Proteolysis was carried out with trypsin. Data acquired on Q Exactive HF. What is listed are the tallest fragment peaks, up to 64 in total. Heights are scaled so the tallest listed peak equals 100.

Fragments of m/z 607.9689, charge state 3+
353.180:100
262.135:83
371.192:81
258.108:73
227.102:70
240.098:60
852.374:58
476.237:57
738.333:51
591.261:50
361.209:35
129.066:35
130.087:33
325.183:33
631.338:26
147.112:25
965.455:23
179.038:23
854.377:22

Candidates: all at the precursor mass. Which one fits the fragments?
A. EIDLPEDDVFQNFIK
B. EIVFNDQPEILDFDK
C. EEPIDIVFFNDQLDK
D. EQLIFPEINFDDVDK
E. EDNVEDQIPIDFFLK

D fits best.

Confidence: 99%
Ions assigned:
| m/z | ion |
|---|---|
| 147.112 | y1+ |
| 262.135 | y2+ |
| 361.209 | y3+ |
| 476.237 | y4+ |
| 591.261 | y5+ |
| 738.333 | y6+ |
| 852.374 | y7+ |
| 965.455 | y8+ |
| 258.108 | b2+ |
| 371.192 | b3+ |
| 631.338 | b5+ |
| 130.087 | y1-NH3+ |
| 240.098 | b2-H2O+ |
| 353.180 | b3-H2O+ |
| 227.102 | int PE |